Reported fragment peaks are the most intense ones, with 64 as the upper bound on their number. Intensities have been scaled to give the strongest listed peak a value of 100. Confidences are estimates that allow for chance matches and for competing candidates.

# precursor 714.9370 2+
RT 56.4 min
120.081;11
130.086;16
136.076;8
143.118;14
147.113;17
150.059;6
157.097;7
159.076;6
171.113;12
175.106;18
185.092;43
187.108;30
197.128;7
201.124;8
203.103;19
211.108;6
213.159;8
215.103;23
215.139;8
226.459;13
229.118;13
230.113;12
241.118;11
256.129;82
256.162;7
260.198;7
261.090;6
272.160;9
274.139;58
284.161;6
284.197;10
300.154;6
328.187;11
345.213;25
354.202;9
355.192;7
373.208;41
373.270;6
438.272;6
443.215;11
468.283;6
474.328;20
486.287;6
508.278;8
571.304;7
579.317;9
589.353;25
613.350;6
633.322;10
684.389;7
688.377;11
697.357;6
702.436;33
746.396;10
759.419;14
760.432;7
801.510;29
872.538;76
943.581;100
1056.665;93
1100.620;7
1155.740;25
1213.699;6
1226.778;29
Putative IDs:
- TTAVLAAVLDTLLK | 99%
Intensity explained: 75%; Backbone bonds with an ion: 11 of 13; Residues the ladder does not order: T11-L12
Peak annotations:
120.081;11 ?
130.086;16 y1-NH3
136.076;8 ?
143.118;14 internal-AV-CO
147.113;17 y1
150.059;6 ?
157.097;7 ?
159.076;6 ?
171.113;12 internal-AV
175.106;18 a2
185.092;43 b2-H2O
187.108;30 ?
197.128;7 internal-TL-H2O
201.124;8 internal-LD-CO
203.103;19 b2
211.108;6 ?
213.159;8 internal-VL
215.103;23 ?
215.139;8 internal-TL
226.459;13 ?
229.118;13 internal-LD
230.113;12 ?
241.118;11 ?
256.129;82 b3-H2O
256.162;7 ?
260.198;7 y2
261.090;6 ?
272.160;9 internal-TAV
274.139;58 b3
284.161;6 ?
284.197;10 internal-AVL
300.154;6 ?
328.187;11 internal-VLD
345.213;25 a4
354.202;9 ?
355.192;7 b4-H2O
373.208;41 b4
373.270;6 ?
438.272;6 ?
443.215;11 ?
468.283;6 b5-H2O
474.328;20 y4
486.287;6 b5
508.278;8 ?
571.304;7 ?
579.317;9 ?
589.353;25 y5
613.350;6 ?
633.322;10 ?
684.389;7 ?
688.377;11 ?
697.357;6 ?
702.436;33 y6
746.396;10 ?
759.419;14 ?
760.432;7 ?
801.510;29 y7
872.538;76 y8
943.581;100 y9
1056.665;93 y10
1100.620;7 ?
1155.740;25 y11
1213.699;6 ?
1226.778;29 y12

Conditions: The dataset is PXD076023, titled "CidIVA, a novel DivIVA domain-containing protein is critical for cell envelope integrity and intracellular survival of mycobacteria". Experimental condition: organism: Mycobacterium smegmatis; material: cell lysate immunoprecipitate; treatment: anti-FLAG pull-down; time: 12 h growth. Proteins were subjected to digestion with trypsin. The peptide ions were fragmented by HCD; the mass spectrometer was orbitrap.